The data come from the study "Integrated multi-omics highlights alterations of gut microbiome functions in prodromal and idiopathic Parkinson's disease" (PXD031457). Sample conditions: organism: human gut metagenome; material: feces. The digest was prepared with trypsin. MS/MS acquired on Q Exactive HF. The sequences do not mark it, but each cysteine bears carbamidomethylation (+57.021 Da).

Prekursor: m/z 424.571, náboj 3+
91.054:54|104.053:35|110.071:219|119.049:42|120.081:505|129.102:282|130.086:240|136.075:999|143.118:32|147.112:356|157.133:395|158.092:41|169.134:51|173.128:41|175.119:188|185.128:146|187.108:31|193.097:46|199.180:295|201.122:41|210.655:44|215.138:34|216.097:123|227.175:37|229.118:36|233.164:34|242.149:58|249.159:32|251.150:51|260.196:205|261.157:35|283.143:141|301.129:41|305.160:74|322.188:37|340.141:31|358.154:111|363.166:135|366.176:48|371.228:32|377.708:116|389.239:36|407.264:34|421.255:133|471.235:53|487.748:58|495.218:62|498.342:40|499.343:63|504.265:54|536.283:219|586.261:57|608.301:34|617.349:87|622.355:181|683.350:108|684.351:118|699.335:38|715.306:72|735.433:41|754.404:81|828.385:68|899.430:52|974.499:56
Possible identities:
#1 IALGYHLDEIK (confidence 99%)
Modifications: none | Formula: C59H94N14O17 | Cleavages seen: 8 of 10 | Measured neutral mass: 1270.691 Da | Residues whose order the peaks leave open: I1-A2, G4-Y5
Identified fragments: 110.071 is Imm-H | 129.102 is y1-H2O | 130.086 is y1-NH3 | 136.075 is Imm-Y | 147.112 is y1 | 157.133 is a2 | 185.128 is b2 | 201.122 is internal-LD-CO | 229.118 is internal-LD | 242.149 is internal-ALG | 251.150 is internal-HL | 260.196 is y2 | 301.129 is internal-YH | 366.176 is internal-HLD | 371.228 is y3-H2O | 377.708 is y6^2 | 389.239 is y3 | 471.235 is internal-LGYH | 487.748 is y8^2 | 495.218 is internal-HLDE | 504.265 is y4 | 617.349 is y5 | 754.404 is y6 | 974.499 is y8